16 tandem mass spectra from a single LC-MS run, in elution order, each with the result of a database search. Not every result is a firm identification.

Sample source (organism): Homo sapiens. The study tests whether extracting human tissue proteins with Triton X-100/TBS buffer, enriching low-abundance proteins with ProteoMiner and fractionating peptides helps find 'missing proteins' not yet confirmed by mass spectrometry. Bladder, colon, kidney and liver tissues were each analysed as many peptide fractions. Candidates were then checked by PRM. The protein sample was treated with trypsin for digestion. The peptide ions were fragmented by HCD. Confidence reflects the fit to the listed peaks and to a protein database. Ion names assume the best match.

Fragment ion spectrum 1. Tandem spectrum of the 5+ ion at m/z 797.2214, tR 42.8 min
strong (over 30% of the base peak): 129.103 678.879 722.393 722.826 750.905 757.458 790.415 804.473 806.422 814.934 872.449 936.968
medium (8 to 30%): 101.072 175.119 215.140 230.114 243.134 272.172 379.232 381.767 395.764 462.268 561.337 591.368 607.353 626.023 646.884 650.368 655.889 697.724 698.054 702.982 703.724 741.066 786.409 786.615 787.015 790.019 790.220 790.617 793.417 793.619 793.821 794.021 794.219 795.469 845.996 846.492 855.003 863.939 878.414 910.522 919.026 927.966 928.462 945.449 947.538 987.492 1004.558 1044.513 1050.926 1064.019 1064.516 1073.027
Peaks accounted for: {"y1": 175.119, "y4": 462.268, "y5": 561.337, "y7": 757.458, "y7(2+)": 379.232, "y12(2+)": 650.368, "y13(2+)": 678.879, "y14(2+)": 722.393, "y15(2+)": 750.905, "y16(2+)": 814.934, "y17(2+)": 872.449, "y18(2+)": 936.968, "y19(2+)": 987.492, "y20(2+)": 1044.513, "y21(2+)": 1073.027, "b2": 243.134, "b11(2+)": 591.368, "b12(2+)": 655.889, "b15(2+)": 804.473, "b16(2+)": 855.003, "b17(2+)": 919.026, "b18(2+)": 947.538, "b19(2+)": 1004.558, "b20(3+)": 703.724, "y16-NH3(2+)": 806.422, "y17-NH3(2+)": 863.939, "y18-H2O(2+)": 927.966, "y18-NH3(2+)": 928.462, "y21-H2O(2+)": 1064.019, "y21-NH3(2+)": 1064.516, "b7-H2O(2+)": 395.764, "b12-H2O(2+)": 646.884, "b15-H2O(2+)": 795.469, "b16-H2O(2+)": 845.996, "b16-NH3(2+)": 846.492, "a2": 215.140, "prec-H2O(5+)": 793.417, "prec-NH3(5+)": 793.619, "TQ internal": 230.114, "imm. Q": 101.072, "prec-NH3(5+)+i": 793.821, "prec-NH3(5+)+2i": 794.021, "prec-NH3(5+)+3i": 794.219}
Best hit: EIKKPLVTGSKEPSITQGNTEDQGSGPSETKPVVSISR with an M+1 precursor (0.90)
Monoisotopic mass: 3980.0702 Da | Explained intensity: 71% | Source protein: Conserved oligomeric Golgi complex subunit 2 (COG2, Q14746) | Measured neutral mass: 3981.071 Da (M+1 peak)

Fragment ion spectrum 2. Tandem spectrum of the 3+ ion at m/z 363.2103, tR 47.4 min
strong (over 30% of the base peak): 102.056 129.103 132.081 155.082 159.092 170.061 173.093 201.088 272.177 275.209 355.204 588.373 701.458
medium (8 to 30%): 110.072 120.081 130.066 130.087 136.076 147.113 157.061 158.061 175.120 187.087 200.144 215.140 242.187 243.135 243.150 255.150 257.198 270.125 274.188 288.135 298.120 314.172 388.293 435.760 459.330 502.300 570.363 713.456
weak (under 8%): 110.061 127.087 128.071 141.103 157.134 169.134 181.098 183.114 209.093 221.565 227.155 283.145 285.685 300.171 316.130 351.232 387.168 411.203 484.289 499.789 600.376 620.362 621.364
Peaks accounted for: {"y1": 147.113, "y2": 275.209, "y3": 388.293, "y4": 459.330, "y5": 588.373, "y6": 701.458, "y6(2+)": 351.232, "b2": 201.088, "b3": 387.168, "y1-H2O": 129.103, "y1-NH3": 130.087, "y2-H2O": 257.198, "y5-H2O": 570.363, "y5-H2O(2+)": 285.685, "y7-NH3(2+)": 435.760, "y8-H2O(2+)": 499.789, "a2": 173.093, "IEA internal": 314.172, "imm. E": 102.056, "imm. W": 159.092}
Best hit: AEWIEAIKK (0.99)
Monoisotopic mass: 1086.6073 Da | Explained intensity: 53% | Source protein: Pleckstrin-2 (PLEK2, Q9NYT0) | Measured neutral mass: 1086.609 Da

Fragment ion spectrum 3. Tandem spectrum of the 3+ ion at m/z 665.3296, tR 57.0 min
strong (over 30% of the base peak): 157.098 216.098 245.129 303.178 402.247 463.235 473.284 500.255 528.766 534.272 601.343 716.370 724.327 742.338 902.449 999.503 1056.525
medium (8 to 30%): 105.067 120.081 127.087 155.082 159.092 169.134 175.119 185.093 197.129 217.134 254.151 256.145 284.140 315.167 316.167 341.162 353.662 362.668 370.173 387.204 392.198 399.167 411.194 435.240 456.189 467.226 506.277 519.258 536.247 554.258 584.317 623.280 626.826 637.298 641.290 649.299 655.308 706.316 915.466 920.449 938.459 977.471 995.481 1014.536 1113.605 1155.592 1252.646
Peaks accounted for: {"y1": 175.119, "y2": 303.178, "y3": 402.247, "y4": 473.284, "y5": 601.343, "y6": 716.370, "y7": 902.449, "y8": 999.503, "y8(2+)": 500.255, "y9": 1056.525, "y9(2+)": 528.766, "y10": 1155.592, "y11": 1252.646, "y11(2+)": 626.826, "b2": 185.093, "b7": 554.258, "b8": 641.290, "b9": 742.338, "b11": 938.459, "b12": 995.481, "y5-NH3": 584.317, "b7-H2O": 536.247, "b8-H2O": 623.280, "b9-H2O": 724.327, "b11-H2O": 920.449, "b12-H2O": 977.471, "a2": 157.098, "a3": 254.151, "PG-CO internal": 127.087, "PG internal": 155.082, "PV-CO internal": 169.134, "PV internal": 197.129, "SGA internal": 216.098, "PW-CO internal": 256.145, "PW internal": 284.140, "GPW internal": 341.162, "PGSGA internal": 370.173, "PWD internal": 399.167, "GPWD internal": 456.189, "PPGSGA internal": 467.226, "imm. W": 159.092}
Best hit: SPPGSGASTPVGPWDQAVQR (0.99)
Monoisotopic mass: 1992.9654 Da | Explained intensity: 74% | Source protein: Protein phosphatase Slingshot homolog 3 (SSH3, Q8TE77) | Measured neutral mass: 1992.967 Da

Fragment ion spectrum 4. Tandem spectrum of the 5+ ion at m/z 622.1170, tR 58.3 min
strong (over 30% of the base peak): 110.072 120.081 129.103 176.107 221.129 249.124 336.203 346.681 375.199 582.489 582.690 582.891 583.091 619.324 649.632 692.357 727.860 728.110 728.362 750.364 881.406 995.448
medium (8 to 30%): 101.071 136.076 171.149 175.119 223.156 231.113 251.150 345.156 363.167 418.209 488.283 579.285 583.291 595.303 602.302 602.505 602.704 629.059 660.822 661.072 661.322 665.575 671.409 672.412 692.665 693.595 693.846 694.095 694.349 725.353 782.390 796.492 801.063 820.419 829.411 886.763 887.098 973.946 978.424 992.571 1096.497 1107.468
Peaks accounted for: {"y1": 175.119, "y4": 595.303, "y5": 692.357, "y5(2+)": 346.681, "y6": 829.411, "y15(2+)": 973.946, "y15(3+)": 649.632, "y17(3+)": 725.353, "y20(3+)": 801.063, "y22(3+)": 886.763, "y24(5+)": 582.489, "y25(5+)": 602.302, "b3": 336.203, "a2": 171.149, "imm. Q": 101.071, "imm. H": 110.072, "imm. F": 120.081, "y24(5+)+i": 582.690, "y24(5+)+2i": 582.891, "y24(5+)+3i": 583.091, "y25(5+)+i": 602.505, "y25(5+)+2i": 602.704, "y22(3+)+i": 887.098}
Best hit: VVHIEQGGLVKPERDDTEFQHPC[+57.0215]FLR (0.90)
Monoisotopic mass: 3105.5454 Da | Explained intensity: 45% | Source protein: Heat shock factor protein 1 (HSF1, Q00613) | Measured neutral mass: 3105.549 Da

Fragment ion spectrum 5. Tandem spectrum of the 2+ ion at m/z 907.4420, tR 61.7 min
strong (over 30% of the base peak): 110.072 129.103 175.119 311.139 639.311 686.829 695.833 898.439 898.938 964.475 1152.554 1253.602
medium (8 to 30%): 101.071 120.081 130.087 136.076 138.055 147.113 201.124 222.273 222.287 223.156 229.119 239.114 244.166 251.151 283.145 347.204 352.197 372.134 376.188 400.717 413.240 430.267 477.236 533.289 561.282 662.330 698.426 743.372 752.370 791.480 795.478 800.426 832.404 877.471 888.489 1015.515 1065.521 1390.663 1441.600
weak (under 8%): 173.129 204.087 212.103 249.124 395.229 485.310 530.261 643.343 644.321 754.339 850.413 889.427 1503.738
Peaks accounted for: {"y1": 175.119, "y3": 347.204, "y5": 639.311, "y6": 754.339, "y8": 964.475, "y9": 1065.521, "y10": 1152.554, "y11": 1253.602, "y12": 1390.663, "y12(2+)": 695.833, "y13": 1503.738, "y13(2+)": 752.370, "b2": 311.139, "b4": 561.282, "b5": 662.330, "b7": 850.413, "y12-H2O(2+)": 686.829, "y13-H2O(2+)": 743.372, "b5-H2O": 644.321, "b7-H2O": 832.404, "a2": 283.145, "a4": 533.289, "prec-H2O(2+)": 898.439, "LD-CO internal": 201.124, "LH-CO internal": 223.156, "LD internal": 229.119, "HT internal": 239.114, "LH internal": 251.151, "LHT internal": 352.197, "imm. H": 110.072, "imm. F": 120.081, "imm. Y": 136.076, "prec-H2O(2+)+i": 898.938}
Best hit: YFLHTSTPLDYEATR (0.99)
Monoisotopic mass: 1812.8683 Da | Explained intensity: 73% | Source protein: Protocadherin-7 (PCDH7, O60245) | Measured neutral mass: 1812.869 Da

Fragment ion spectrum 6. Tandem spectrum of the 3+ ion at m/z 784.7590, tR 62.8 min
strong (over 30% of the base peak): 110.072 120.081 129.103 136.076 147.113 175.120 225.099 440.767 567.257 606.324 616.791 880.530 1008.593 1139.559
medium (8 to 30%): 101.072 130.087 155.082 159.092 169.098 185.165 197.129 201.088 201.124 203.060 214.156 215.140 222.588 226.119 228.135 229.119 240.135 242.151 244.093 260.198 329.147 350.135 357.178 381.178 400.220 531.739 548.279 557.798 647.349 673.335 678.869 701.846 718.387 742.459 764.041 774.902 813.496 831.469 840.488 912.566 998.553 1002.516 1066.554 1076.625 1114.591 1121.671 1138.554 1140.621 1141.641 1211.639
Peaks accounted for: {"y1": 175.120, "y5": 548.279, "y6": 647.349, "y7": 718.387, "y8": 831.469, "y11": 1114.591, "y11(2+)": 557.798, "y12": 1211.639, "y12(2+)": 606.324, "b11": 1140.621, "LQD internal": 357.178, "PPGE internal": 381.178, "imm. Q": 101.072}
Best hit: KILEVGGSLQDPPGELAVTANSR with an M+1 precursor (0.90)
Monoisotopic mass: 2350.2492 Da | Explained intensity: 24% | Source protein: Protein unc-45 homolog A (UNC45A, Q9H3U1) | Measured neutral mass: 2351.255 Da (M+1 peak)

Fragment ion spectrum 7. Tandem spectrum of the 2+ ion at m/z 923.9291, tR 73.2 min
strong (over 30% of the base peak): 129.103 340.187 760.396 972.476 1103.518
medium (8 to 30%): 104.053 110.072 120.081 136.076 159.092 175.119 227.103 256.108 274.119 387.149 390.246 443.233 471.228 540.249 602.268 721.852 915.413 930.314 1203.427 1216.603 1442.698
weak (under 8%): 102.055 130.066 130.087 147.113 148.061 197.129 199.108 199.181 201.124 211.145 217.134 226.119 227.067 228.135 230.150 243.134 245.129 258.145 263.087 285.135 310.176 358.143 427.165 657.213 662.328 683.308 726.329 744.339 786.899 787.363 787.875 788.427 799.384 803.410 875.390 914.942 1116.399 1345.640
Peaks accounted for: {"y1": 175.119, "y3": 390.246, "y7": 760.396, "y9": 972.476, "y10": 1103.518, "y11": 1216.603, "y12": 1345.640, "y13": 1442.698, "y13(2+)": 721.852, "b2": 274.119, "b6": 744.339, "b2-H2O": 256.108, "b3-H2O": 387.149, "b6-H2O": 726.329, "prec-NH3(2+)": 915.413, "PE-CO internal": 199.108, "PE internal": 227.103, "EL internal": 243.134, "PEL internal": 340.187, "MPE internal": 358.143, "MPEL internal": 471.228, "PELMPD internal": 683.308, "imm. E": 102.055, "imm. M": 104.053, "imm. W": 159.092}
Best hit: WSMPELMPDPSADSKR (0.99)
Monoisotopic mass: 1845.8390 Da | Explained intensity: 65% | Source protein: Chromodomain-helicase-DNA-binding protein 3 (CHD3, Q12873) | Measured neutral mass: 1845.844 Da

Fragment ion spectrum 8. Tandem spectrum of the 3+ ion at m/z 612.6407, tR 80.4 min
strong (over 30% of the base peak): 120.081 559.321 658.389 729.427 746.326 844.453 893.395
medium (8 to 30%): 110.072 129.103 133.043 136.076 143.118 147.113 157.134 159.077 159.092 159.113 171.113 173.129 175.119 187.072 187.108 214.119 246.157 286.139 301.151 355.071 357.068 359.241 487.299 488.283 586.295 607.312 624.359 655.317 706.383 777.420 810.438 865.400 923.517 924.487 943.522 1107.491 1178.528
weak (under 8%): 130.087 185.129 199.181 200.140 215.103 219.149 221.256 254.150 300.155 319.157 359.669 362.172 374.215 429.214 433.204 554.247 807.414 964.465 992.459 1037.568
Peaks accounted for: {"y1": 175.119, "y2": 246.157, "y3": 359.241, "y4": 488.283, "y5": 559.321, "y6": 658.389, "y7": 729.427, "y8": 844.453, "y9": 943.522, "b5": 586.295, "b6": 746.326, "b7": 893.395, "b8": 992.459, "b9": 1107.491, "b9(2+)": 554.247, "b10": 1178.528, "a7": 865.400, "a8": 964.465, "AV-CO internal": 143.118, "LA-CO internal": 157.134, "DA-CO internal": 159.077, "AV internal": 171.113, "LA internal": 185.129, "DA internal": 187.072, "VD-CO internal": 187.108, "VD internal": 215.103, "VDA internal": 286.139, "VAE internal": 300.155, "FVD internal": 362.172, "imm. F": 120.081, "imm. C(cam)": 133.043}
Best hit: VRN[+0.9840]NTC[+57.0215]FVDAVAELAR (0.55) / VRNN[+0.9840]TC[+57.0215]FVDAVAELAR (0.45)
Source protein: Protein-arginine deiminase type-3 (PADI3, Q9ULW8) | Measured neutral mass: 1834.900 Da

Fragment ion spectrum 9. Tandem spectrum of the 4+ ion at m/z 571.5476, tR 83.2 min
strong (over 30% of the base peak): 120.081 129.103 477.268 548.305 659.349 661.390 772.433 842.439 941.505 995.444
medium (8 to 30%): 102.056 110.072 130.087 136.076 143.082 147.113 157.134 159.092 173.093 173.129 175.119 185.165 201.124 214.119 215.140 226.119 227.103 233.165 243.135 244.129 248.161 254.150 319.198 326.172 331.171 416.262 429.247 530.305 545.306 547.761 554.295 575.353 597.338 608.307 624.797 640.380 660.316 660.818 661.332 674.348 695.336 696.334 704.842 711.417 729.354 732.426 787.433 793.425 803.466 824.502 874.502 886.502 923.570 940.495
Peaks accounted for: {"y1": 147.113, "y2": 248.161, "y3": 319.198, "y5": 477.268, "y6": 548.305, "y7": 661.390, "y8": 732.426, "y9": 803.466, "y10": 874.502, "b5": 608.307, "b6": 695.336, "b9": 995.444, "b10(2+)": 547.761, "b14(2+)": 704.842, "y1-H2O": 129.103, "y1-NH3": 130.087, "b12-H2O(2+)": 624.797, "b13-H2O(2+)": 660.316, "b14-NH3(2+)": 696.334, "a2": 201.124, "AAA internal": 214.119, "ATA-H2O internal": 226.119, "ATA internal": 244.129, "imm. E": 102.056, "imm. H": 110.072, "b13-H2O(2+)+i": 660.818}
Best hit: VEHEISEGNVATAAAAALASAATK with an M+1 precursor (0.90)
Monoisotopic mass: 2281.1550 Da | Explained intensity: 38% | Source protein: SWI/SNF complex subunit SMARCC1 (SMARCC1, Q92922) | Measured neutral mass: 2282.161 Da (M+1 peak)

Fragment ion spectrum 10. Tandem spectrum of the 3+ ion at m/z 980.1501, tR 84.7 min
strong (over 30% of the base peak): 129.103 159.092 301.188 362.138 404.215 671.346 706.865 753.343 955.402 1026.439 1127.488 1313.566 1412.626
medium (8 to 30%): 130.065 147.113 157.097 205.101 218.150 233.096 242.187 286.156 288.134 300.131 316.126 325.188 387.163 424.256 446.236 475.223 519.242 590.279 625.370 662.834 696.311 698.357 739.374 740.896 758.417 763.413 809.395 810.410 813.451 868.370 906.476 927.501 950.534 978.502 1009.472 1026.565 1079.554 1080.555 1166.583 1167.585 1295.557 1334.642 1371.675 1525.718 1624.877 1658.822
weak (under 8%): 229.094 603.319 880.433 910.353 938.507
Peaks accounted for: {"y1": 147.113, "y2": 218.150, "y4": 404.215, "y5": 519.242, "y6": 590.279, "y7": 753.343, "y8": 868.370, "y9": 955.402, "y10": 1026.439, "y11": 1127.488, "y12": 1313.566, "y13": 1412.626, "y14": 1525.718, "b2": 233.096, "b3": 362.138, "b4": 475.223, "b5": 603.319, "b7": 813.451, "b8": 927.501, "b9": 1026.565, "b12(2+)": 671.346, "b13(2+)": 706.865, "b14(2+)": 763.413, "b15": 1624.877, "y1-H2O": 129.103, "y12-H2O": 1295.557, "b12-NH3(2+)": 662.834, "b13-NH3(2+)": 698.357, "a2": 205.101, "NN internal": 229.094, "LK internal": 242.187, "VW internal": 286.156, "WT internal": 288.134, "NNA internal": 300.131, "SNN internal": 316.126, "PLN internal": 325.188, "SNNA internal": 387.163, "PLNV internal": 424.256, "imm. W": 159.092}
Best hit: TMELKPLNVSNNALVWTASDYADGEAK with an M+1 precursor (0.90)
Monoisotopic mass: 2936.4226 Da | Explained intensity: 77% | Source protein: E3 SUMO-protein ligase RanBP2 (RANBP2, P49792) | Measured neutral mass: 2937.428 Da (M+1 peak)

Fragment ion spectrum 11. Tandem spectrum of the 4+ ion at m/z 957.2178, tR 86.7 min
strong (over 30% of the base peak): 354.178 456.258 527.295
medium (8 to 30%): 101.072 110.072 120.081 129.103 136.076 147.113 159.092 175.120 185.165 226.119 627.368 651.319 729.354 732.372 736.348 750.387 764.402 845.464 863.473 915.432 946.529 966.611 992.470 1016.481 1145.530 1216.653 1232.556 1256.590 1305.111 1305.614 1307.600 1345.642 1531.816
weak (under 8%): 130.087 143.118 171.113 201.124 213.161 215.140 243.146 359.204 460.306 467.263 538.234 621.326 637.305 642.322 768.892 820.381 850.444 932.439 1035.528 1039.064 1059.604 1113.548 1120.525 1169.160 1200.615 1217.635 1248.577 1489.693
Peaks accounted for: {"y1": 175.120, "y3": 359.204, "y4": 456.258, "y5": 527.295, "y6": 642.322, "y7": 729.354, "y8": 915.432, "y9": 1016.481, "y10": 1145.530, "y11": 1232.556, "y12": 1345.642, "y14": 1489.693, "y24(2+)": 1256.590, "y25(2+)": 1305.111, "b2": 213.161, "b5": 637.305, "b6": 750.387, "b7": 863.473, "b10": 1216.653, "y14-H2O(2+)": 736.348, "b6-H2O": 732.372, "b7-H2O": 845.464, "a2": 185.165, "SL internal": 201.124, "LT internal": 215.140, "PQ internal": 226.119, "PQQ internal": 354.178, "LPQQ internal": 467.263, "LTC[+57.0215]Y internal": 538.234, "PPPSLE internal": 621.326, "imm. Q": 101.072, "imm. Y": 136.076, "imm. W": 159.092, "y25(2+)+i": 1305.614}
Best hit: VLTC[+57.0215]YLLPQQPPPSLEDAGQQGSLSETWSDAPPSR with an M+1 precursor (0.90)
Monoisotopic mass: 3823.8363 Da | Explained intensity: 69% | Source protein: Protein scribble homolog (SCRIB, Q14160) | Measured neutral mass: 3824.842 Da (M+1 peak)

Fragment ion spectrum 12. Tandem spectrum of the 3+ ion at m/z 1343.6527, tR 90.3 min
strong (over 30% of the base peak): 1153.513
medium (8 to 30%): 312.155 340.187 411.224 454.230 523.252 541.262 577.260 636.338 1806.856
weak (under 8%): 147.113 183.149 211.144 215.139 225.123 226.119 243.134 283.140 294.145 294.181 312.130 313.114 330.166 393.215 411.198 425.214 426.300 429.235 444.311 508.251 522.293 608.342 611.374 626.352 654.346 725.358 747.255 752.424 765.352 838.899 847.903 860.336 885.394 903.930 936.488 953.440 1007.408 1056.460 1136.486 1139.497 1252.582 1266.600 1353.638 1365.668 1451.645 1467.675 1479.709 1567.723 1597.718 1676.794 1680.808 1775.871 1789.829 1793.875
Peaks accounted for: {"y1": 147.113, "y2": 294.181, "y7": 885.394, "y9": 1056.460, "y10": 1153.513, "y10(2+)": 577.260, "y11": 1266.600, "y12": 1353.638, "y13": 1467.675, "y16": 1806.856, "y16(2+)": 903.930, "b2": 243.134, "b3": 330.166, "b4": 429.235, "b6": 654.346, "b17": 1567.723, "b18": 1680.808, "y10-NH3": 1136.486, "y16-NH3": 1789.829, "y25-H2O(2+)": 1365.668, "b2-H2O": 225.123, "b3-H2O": 312.155, "b4-H2O": 411.224, "b6-H2O": 636.338, "b19-H2O": 1775.871, "a2": 215.139, "a6": 626.352, "PL-CO internal": 183.149, "PL internal": 211.144, "PQ internal": 226.119, "PQG internal": 283.140, "PLE internal": 340.187, "PLEN internal": 454.230, "PQGPGA internal": 508.251, "PLENS internal": 541.262}
Best hit: ELSVPQGPGAGAESTGEIINNTVPLENSIPGNC[+57.0215]C[+57.0215]SALFK with an M+1 precursor (0.90)
Monoisotopic mass: 4026.9303 Da | Explained intensity: 73% | Source protein: Signal transducer and activator of transcription 6 (STAT6, P42226) | Measured neutral mass: 4027.936 Da (M+1 peak)

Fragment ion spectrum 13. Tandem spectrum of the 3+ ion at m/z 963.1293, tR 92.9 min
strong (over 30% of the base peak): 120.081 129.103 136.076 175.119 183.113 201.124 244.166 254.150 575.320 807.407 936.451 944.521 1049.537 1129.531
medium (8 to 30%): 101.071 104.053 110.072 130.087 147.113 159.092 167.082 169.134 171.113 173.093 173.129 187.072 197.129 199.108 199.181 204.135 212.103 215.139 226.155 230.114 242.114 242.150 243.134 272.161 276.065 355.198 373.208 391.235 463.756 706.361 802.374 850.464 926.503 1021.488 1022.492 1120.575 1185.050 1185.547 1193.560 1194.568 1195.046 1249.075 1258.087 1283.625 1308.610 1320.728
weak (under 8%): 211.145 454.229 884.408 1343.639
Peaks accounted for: {"y1": 147.113, "y2": 244.166, "y3": 391.235, "y5": 575.320, "y6": 706.361, "y7": 807.407, "y8": 936.451, "y9": 1049.537, "y10": 1120.575, "y17(2+)": 1021.488, "y19(2+)": 1129.531, "y20(2+)": 1193.560, "y23(2+)": 1343.639, "b2": 201.124, "b3": 272.161, "b4": 373.208, "b14(2+)": 802.374, "y1-H2O": 129.103, "y1-NH3": 130.087, "y2-H2O": 226.155, "y20-NH3(2+)": 1185.050, "y21-NH3(2+)": 1249.075, "b2-H2O": 183.113, "b3-H2O": 254.150, "b4-H2O": 355.198, "a2": 173.129, "AT internal": 173.093, "TQ-H2O internal": 212.103, "EL-CO internal": 215.139, "TQ internal": 230.114, "EL internal": 243.134, "C[+57.0215]D internal": 276.065, "imm. Q": 101.071, "imm. M": 104.053, "imm. F": 120.081, "imm. Y": 136.076, "y20-NH3(2+)+i": 1185.547}
Best hit: LSATQQSELRDVC[+57.0215]DYAIETMPSFPK with an M+1 precursor (0.90)
Monoisotopic mass: 2885.3575 Da | Explained intensity: 72% | Measured neutral mass: 2886.366 Da (M+1 peak)

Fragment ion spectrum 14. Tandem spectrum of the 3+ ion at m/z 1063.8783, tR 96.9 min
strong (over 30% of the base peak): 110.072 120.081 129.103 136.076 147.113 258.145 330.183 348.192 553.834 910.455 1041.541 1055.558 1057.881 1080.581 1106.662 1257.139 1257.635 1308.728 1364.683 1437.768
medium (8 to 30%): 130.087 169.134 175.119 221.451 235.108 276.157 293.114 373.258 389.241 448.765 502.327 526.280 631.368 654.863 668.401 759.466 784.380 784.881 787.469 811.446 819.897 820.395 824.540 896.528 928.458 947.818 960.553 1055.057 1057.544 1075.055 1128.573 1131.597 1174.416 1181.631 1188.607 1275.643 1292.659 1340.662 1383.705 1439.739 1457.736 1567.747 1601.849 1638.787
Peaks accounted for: {"y1": 147.113, "y2": 276.157, "y3": 389.241, "y4": 502.327, "y5": 631.368, "y6": 759.466, "y7": 896.528, "y7(2+)": 448.765, "y9": 1106.662, "y9(2+)": 553.834, "y11": 1308.728, "y11(2+)": 654.863, "y12": 1437.768, "y14(2+)": 811.446, "y20(2+)": 1188.607, "y21(2+)": 1257.139, "y23(2+)": 1364.683, "y24(3+)": 947.818, "b2": 235.108, "b3": 348.192, "b8": 928.458, "b9": 1041.541, "b10": 1128.573, "b11": 1275.643, "b13": 1567.747, "b13(2+)": 784.380, "b14": 1638.787, "b14(2+)": 819.897, "y1-H2O": 129.103, "y1-NH3": 130.087, "y2-H2O": 258.145, "b3-H2O": 330.183, "b11-H2O": 1257.635, "prec-H2O(3+)": 1057.544, "prec-NH3(3+)": 1057.881, "YE internal": 293.114, "imm. H": 110.072, "imm. F": 120.081, "imm. Y": 136.076, "b13(2+)+i": 784.881, "b14(2+)+i": 820.395}
Best hit: FSLLSQHDISFYEALESDPLHKELLEK with an M+1 precursor (0.90)
Monoisotopic mass: 3187.6077 Da | Explained intensity: 73% | Source protein: 2',5'-phosphodiesterase 12 (PDE12, Q6L8Q7) | Measured neutral mass: 3188.613 Da (M+1 peak)

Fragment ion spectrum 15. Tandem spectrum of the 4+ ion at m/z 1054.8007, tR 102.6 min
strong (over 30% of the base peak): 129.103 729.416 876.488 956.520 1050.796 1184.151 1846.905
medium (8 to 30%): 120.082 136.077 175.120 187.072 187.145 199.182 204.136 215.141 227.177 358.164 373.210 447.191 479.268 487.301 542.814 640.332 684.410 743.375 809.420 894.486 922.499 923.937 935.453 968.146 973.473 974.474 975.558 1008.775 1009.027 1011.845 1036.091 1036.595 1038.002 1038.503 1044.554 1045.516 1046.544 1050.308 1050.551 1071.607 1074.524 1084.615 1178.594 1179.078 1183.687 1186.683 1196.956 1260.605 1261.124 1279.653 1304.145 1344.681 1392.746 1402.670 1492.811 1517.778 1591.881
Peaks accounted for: {"y1": 175.120, "y4": 487.301, "y9": 956.520, "y10": 1084.615, "y10(2+)": 542.814, "y11": 1183.687, "y19(2+)": 1036.091, "y20(2+)": 1071.607, "y32(3+)": 1196.956, "b8": 743.375, "b10": 973.473, "b19(2+)": 1038.002, "b28(3+)": 1011.845, "y27-NH3(2+)": 1492.811, "prec-H2O(4+)": 1050.308, "prec-NH3(4+)": 1050.551, "imm. F": 120.082, "y19(2+)+i": 1036.595, "b19(2+)+i": 1038.503, "prec-NH3(4+)+i": 1050.796}
Best hit: GKGGTQVDTEIEEKDEETKAFEALLSNIVKPVASDIQAR (0.90)
Monoisotopic mass: 4215.1547 Da | Explained intensity: 33% | Source protein: Fibronectin type-III domain-containing protein 3A (FNDC3A, Q9Y2H6) | Measured neutral mass: 4215.174 Da

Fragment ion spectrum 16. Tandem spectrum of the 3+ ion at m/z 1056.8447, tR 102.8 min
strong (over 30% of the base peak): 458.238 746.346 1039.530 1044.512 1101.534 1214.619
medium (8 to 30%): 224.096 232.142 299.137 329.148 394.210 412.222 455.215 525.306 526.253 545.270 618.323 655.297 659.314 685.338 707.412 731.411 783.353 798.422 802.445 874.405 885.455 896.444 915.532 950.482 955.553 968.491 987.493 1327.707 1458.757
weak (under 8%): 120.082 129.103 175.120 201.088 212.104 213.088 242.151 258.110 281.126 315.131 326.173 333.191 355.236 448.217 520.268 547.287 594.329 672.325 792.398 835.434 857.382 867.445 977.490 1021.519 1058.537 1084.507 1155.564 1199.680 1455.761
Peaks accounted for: {"y1": 175.120, "y2": 232.142, "y4": 458.238, "y5": 545.270, "y6": 659.314, "y7": 746.346, "y8": 874.405, "y9": 987.493, "y10": 1044.512, "y11": 1101.534, "y12": 1214.619, "y13": 1327.707, "y14": 1455.761, "y8-NH3": 857.382, "y11-NH3": 1084.507, "NSP-H2O internal": 281.126, "NSP internal": 299.137, "PDL internal": 326.173, "AEQ internal": 329.148, "QLL internal": 355.236, "PDLE internal": 455.215, "PDLEA internal": 526.253, "PDLEAE internal": 655.297}
Best hit: [+42.0106]-NGSILC[+57.0215]LSTAPDLEAEQLLGGLQSNSPEGR (0.90)
Monoisotopic mass: 3167.5405 Da | Explained intensity: 50% | Source protein: Engulfment and cell motility protein 3 (ELMO3, Q96BJ8) | Measured neutral mass: 3167.512 Da